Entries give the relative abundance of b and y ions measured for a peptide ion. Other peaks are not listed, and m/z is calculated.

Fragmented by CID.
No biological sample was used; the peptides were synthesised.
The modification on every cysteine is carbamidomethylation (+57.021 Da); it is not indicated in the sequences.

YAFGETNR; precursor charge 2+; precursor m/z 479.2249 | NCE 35
<pre>
235.108   0.45 = b2
289.162   0.02 = y2
362.175   0.43 = y6(2+)
382.176   0.15 = b3
390.210   0.13 = y3
397.693   0.02 = y7(2+)
439.198   0.04 = b4
519.252   0.10 = y4
568.240   0.06 = b5
576.274   0.45 = y5
723.342   1.00 = y6
794.379   0.07 = y7
</pre>

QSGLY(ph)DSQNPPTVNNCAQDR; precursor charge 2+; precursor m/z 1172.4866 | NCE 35
<pre>
418.204   0.01 = y3
489.242   0.02 = y4
636.294   0.02 = y11(2+)
649.272   0.02 = y5
744.260   0.02 = b6
763.315   0.06 = y6
831.292   0.01 = b7
858.374   0.02 = y15(2+)
877.358   0.26 = y7
959.351   0.03 = b8
976.427   0.07 = y8
1064.941   0.03 = y18(2+)
1073.394   0.16 = b9
1077.474   0.02 = y9
1108.457   0.11 = y19(2+)
1271.580   1.00 = y11
1368.547   0.02 = b12
1385.623   0.11 = y12
1467.615   0.03 = b13
1513.681   0.01 = y13
1600.713   0.06 = y14
1715.740   0.02 = y15
</pre>

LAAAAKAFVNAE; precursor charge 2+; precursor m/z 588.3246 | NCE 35
<pre>
185.128   0.09 = b2
219.098   0.18 = y2
256.166   0.12 = b3
299.190   0.08 = b7(2+)
327.203   0.16 = b4
333.140   0.37 = y3
398.240   0.21 = b5
422.258   0.04 = b9(2+)
425.227   0.02 = y8(2+)
432.209   0.42 = y4
460.745   0.02 = y9(2+)
479.279   0.32 = b10(2+)
496.264   0.21 = y10(2+)
514.798   0.62 = b11(2+)
526.335   0.20 = b6
531.783   0.17 = y11(2+)
579.277   0.85 = y5
597.372   0.30 = b7
650.314   0.15 = y6
744.440   0.72 = b8
778.409   0.24 = y7
843.509   1.00 = b9
849.446   0.36 = y8
920.484   0.15 = y9
957.552   0.42 = b10
991.521   0.37 = y10
1028.589   0.24 = b11
1062.558   0.02 = y11
</pre>

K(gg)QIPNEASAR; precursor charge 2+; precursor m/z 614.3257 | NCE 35
<pre>
246.156   0.01 = y2
333.188   0.05 = y3
371.204   0.12 = b2
372.685   0.01 = y7(2+)
404.225   0.06 = y4
484.288   0.59 = b3
527.270   0.01 = b9(2+)
533.268   0.01 = y5
581.341   0.09 = b4
647.311   0.01 = y6
744.363   1.00 = y7
824.426   0.03 = b6
857.448   0.33 = y8
895.463   0.03 = b7
982.495   0.02 = b8
985.506   0.02 = y9
1053.532   0.01 = b9
</pre>

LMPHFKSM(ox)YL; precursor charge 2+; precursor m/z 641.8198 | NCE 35
<pre>
245.132   0.02 = b2
295.165   0.01 = y2
471.231   0.05 = y7(2+)
479.243   0.02 = b4
519.758   1.00 = y8(2+)
529.233   0.02 = y4
576.272   0.10 = b9(2+)
585.278   0.04 = y9(2+)
626.312   0.02 = b5
657.328   0.02 = y5
804.396   0.06 = y6
941.455   0.01 = y7
1038.508   0.09 = y8
</pre>

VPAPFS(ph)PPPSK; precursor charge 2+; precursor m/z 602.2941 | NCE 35
<pre>
197.128   0.03 = b2
234.145   0.04 = y2
263.155   0.02 = y5(2+)
268.166   0.05 = b3
331.198   0.02 = y3
365.218   0.02 = b4
420.189   0.08 = y7(2+)
428.250   0.07 = y4
468.715   0.11 = y8(2+)
504.234   0.15 = y9(2+)
512.287   0.03 = b5
525.303   0.44 = y5
552.760   1.00 = y10(2+)
679.285   0.07 = b6
839.370   0.03 = y7
873.391   0.01 = b8
936.423   0.13 = y8
1007.460   0.06 = y9
1057.475   0.02 = b10
</pre>

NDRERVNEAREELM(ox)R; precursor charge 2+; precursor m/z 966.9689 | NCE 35
<pre>
564.281   0.10 = y4
774.383   0.10 = y12(2+)
849.425   0.10 = y6
852.434   0.95 = y13(2+)
879.913   1.00 = b14(2+)
884.433   0.14 = b7
909.947   0.19 = y14(2+)
920.462   0.24 = y7
1013.476   0.10 = b8
1049.504   0.10 = y8
1240.614   0.10 = b10
1418.717   0.05 = y11
</pre>

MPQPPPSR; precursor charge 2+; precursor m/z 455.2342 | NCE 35
<pre>
229.101   0.16 = b2
262.151   0.02 = y2
277.158   0.02 = y5(2+)
341.188   0.04 = y6(2+)
357.159   0.27 = b3
359.204   0.12 = y3
389.714   0.45 = y7(2+)
553.309   1.00 = y5
681.368   0.14 = y6
778.421   0.05 = y7
</pre>

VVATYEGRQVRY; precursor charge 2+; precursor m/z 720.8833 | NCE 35
<pre>
389.720   0.24 = y6(2+)
437.251   0.06 = y3
565.309   0.18 = y4
586.296   0.06 = y9(2+)
621.815   0.24 = y10(2+)
630.346   1.00 = b11(2+)
778.432   0.18 = y6
876.457   0.12 = b8
1004.516   0.12 = b9
1103.584   0.18 = b10
</pre>